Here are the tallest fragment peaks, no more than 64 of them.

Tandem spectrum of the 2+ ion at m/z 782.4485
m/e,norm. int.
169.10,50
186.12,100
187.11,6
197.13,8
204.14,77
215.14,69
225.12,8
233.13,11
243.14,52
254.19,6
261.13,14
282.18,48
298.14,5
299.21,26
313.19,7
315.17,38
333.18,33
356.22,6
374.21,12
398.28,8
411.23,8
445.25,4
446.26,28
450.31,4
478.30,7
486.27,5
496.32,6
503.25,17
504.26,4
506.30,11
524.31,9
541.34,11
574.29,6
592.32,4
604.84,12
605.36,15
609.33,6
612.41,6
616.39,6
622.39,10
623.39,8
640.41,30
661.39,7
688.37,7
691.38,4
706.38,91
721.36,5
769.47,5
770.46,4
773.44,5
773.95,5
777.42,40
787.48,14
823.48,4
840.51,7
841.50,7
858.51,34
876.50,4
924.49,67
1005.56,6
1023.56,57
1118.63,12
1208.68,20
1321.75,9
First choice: EILK(+57.02)VFAPYLEGK 0.90
PTMs: carbamidomethylation on K4
Molecular formula: C75H118N16O20
Calculated mass: 1562.8708 Da
Matched intensity: 83%
Cleavages seen: 10 of 12
Labelled peaks: y2-H2O 186.12 | y6 706.38 | y2 204.14 | a2 215.14 | y8 924.49 | y9 1023.56 | b2 243.14 | AP internal 169.10 | y7 777.42 | y3-H2O 315.17 | b7 858.51 | y3 333.18 | b5 640.41 | y4 446.26 | LK(+57.02) internal 299.21 | y10 1208.68 | b6 787.48 | PY internal 261.13 | y10²⁺ 604.84 | b9 1118.63 | PYL internal 374.21 | b4 541.34 | PY-CO internal 233.13 | b5-H2O 622.39 | b4-NH3 524.31 | y11 1321.75 | b5-NH3 623.39 | b2-H2O 225.12 | LK(+57.02)V internal 398.28 | b7-H2O 840.51 | y11²⁺ 661.39 | y6-H2O 688.37 | y2-NH3 187.11 | y5 609.33 | a5 612.41 | b3 356.22 | p-H2O²⁺ 13C 773.95 | p-H2O²⁺ 773.44 | b6-H2O 769.47 | APYL internal 445.25

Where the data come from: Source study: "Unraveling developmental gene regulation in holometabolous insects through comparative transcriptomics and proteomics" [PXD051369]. The sample was taken from Bombyx mori. Conditions of this sample: material: whole animal; time: egg, freshly laid (white); stage: egg. The protease here was trypsin. Measured on Orbitrap Exploris 480 (HCD).